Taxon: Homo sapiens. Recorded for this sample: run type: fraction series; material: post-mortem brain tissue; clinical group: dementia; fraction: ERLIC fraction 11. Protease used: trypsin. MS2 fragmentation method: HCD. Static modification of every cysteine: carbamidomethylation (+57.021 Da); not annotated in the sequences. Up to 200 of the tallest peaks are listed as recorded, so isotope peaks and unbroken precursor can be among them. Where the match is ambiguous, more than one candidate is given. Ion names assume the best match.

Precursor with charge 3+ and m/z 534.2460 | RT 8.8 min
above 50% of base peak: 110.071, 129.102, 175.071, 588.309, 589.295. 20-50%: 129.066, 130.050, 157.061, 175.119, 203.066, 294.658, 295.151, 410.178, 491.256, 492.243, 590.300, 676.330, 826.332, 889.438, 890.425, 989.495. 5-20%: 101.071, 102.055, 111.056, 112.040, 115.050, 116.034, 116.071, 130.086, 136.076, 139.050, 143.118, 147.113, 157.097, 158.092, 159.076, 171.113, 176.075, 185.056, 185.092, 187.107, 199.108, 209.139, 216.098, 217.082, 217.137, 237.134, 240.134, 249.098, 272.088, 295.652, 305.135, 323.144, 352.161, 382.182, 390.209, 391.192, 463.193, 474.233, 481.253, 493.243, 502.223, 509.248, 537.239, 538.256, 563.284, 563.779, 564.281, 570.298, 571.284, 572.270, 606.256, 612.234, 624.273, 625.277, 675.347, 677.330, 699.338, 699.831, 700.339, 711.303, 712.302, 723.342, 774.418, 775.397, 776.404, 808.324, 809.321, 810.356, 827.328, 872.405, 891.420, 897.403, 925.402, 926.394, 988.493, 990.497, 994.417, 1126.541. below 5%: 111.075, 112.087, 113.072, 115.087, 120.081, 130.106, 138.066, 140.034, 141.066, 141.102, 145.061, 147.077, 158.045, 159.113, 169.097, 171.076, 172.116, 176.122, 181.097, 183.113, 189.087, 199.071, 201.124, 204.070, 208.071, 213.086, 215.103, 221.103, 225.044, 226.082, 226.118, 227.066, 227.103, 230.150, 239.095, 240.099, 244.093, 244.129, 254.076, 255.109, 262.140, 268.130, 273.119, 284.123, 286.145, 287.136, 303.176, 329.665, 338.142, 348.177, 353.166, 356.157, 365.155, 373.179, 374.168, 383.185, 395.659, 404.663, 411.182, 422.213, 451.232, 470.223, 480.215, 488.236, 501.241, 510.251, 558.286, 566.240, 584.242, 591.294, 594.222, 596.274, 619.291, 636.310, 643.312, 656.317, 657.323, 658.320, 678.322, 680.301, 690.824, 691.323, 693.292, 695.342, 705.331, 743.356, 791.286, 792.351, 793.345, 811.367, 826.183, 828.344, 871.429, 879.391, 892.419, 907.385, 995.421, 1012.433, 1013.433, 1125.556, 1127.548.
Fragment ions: 175.119 y1 +R, 391.192 y3 +SQ(deam), 492.243 y4 +T, 589.295 y5 +P, 295.151 y5^2, 676.330 y6 +S, 775.397 y7 +V, 890.425 y8 +D, 989.495 y9 +V, 1126.541 y10 +H, 563.779 y10^2, 656.317 y12^2 +GQ, 699.831 y13^2 +S, 743.356 y14^2 +S, 203.066 b2 +DS, 612.234 b6, 711.303 b7 +V, 356.157 b7^2, 826.332 b8 +D, 925.402 b9 +V, 1012.433 b10 +S, 158.092 y1-NH3, 287.136 y2-NH3, 373.179 y3-H2O, 374.168 y3-NH3, 474.233 y4-H2O, 571.284 y5-H2O, 572.270 y5-NH3, 286.145 y5-H2O^2, 329.665 y6-H2O^2, 872.405 y8-H2O, 619.291 y11-NH3^2, 690.824 y13-H2O^2, 691.323 y13-NH3^2, 185.056 b2-H2O, 272.088 b3-H2O, 594.222 b6-H2O, 693.292 b7-H2O, 808.324 b8-H2O, 404.663 b8-H2O^2, 907.385 b9-H2O, 994.417 b10-H2O, 175.071 a2, 584.242 a6, 897.403 a9, 145.061 internal-SG, 157.097 internal-SP-CO, 159.113 internal-VS-CO, 169.097 internal-VS-H2O, 171.076 internal-TS-H2O, 171.113 internal-PT-CO, 181.097 internal-PT-H2O, 185.092 internal-SP, 187.107 internal-VS, 189.087 internal-TS, 199.071 internal-SQ(deam)-H2O, 199.108 internal-PT, 209.139 internal-HV-CO, 215.103 internal-VD, 217.082 internal-SQ(deam), 237.134 internal-HV, 255.109 internal-SGQ-H2O, 273.119 internal-SGQ, 323.144 internal-GQH, 352.161 internal-HVD, 410.178 internal-SGQH, 422.213 internal-GQHV, 451.232 internal-HVDV, 101.071 imm Q, 110.071 imm H, 112.087 imm R-NH3, 111.075 imm H M+1, 172.116 internal-PT-CO M+1, 176.075 a2 M+1, 176.122 y1 M+1, 204.070 b2 M+1, 295.652 y5^2 M+1, 353.166 internal-HVD M+1, 411.182 internal-SGQH M+1, 493.243 y4 M+1, 564.281 y10^2 M+1, 590.300 y5 M+1, 677.330 y6 M+1, 700.339 y13^2 M+1, 712.302 b7 M+1, 776.404 y7 M+1, 809.321 b8-H2O M+1, 827.328 b8 M+1, 990.497 y9 M+1, 995.421 b10-H2O M+1, 1013.433 b10 M+1, 1127.548 y10 M+1
Shortlist:
  DSSGQHVDVSPTSQ(deam)R: 99%
Mods: deamidation on Q14
Elemental formula: C63H101N21O28
Calculated monoisotopic mass: 1599.7125 Da
Bonds covered: 12 of 14
Species: Homo sapiens
Neutral mass: 1599.716 Da
Residues the ladder does not order: G4-Q5, S13-Q14